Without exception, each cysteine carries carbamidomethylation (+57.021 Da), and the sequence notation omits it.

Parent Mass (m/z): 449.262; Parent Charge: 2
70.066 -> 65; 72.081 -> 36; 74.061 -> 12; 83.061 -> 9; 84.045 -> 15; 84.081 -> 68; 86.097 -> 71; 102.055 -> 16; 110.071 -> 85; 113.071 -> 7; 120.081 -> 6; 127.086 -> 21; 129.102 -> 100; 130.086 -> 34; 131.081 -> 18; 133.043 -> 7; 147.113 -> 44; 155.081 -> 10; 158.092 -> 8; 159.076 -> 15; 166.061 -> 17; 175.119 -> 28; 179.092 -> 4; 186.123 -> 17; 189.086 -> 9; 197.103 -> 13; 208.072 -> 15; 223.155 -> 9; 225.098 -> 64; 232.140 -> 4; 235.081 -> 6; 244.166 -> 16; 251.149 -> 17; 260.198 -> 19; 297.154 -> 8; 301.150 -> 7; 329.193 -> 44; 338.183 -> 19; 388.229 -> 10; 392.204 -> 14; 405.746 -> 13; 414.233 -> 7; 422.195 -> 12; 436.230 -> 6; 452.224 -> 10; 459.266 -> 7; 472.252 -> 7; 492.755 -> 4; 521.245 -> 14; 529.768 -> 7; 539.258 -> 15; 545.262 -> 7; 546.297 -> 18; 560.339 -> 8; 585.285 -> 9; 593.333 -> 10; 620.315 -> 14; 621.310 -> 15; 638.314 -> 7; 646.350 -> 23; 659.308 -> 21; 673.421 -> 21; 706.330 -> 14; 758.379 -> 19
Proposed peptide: SHINSVIK - 99%
Modified residues: none; Monoisotopic mass: 896.5080 Da; Explained intensity: 54%; Backbone bonds with an ion: 7 of 7; Measured neutral mass: 896.509 Da
Matched peaks:
147.113 y1
260.198 y2
560.339 y5
673.421 y6
405.746 y7^2+
225.098 b2
338.183 b3
452.224 b4
539.258 b5
638.314 b6
129.102 y1-H2O
130.086 y1-NH3
521.245 b5-H2O
620.315 b6-H2O
621.310 b6-NH3
197.103 a2
301.150 internal NSV
414.233 internal INSV
72.081 imm. V
84.081 imm. K-NH3
86.097 imm. L/I
110.071 imm. H

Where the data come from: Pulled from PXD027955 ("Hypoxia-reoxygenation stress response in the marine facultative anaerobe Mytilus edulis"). The sample derives from Mytilus edulis. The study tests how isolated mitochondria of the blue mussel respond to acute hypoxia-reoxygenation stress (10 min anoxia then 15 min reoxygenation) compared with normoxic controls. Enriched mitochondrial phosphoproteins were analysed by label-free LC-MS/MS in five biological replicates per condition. Digestive gland mitochondria; Pro-Q Diamond phosphoprotein enrichment; short SDS-PAGE, in-gel reduction, alkylation, trypsin digestion, StageTip cleanup; nano-LC reversed phase ESI-MS/MS on Q Exactive Plus, label-free. For digestion, trypsin was used.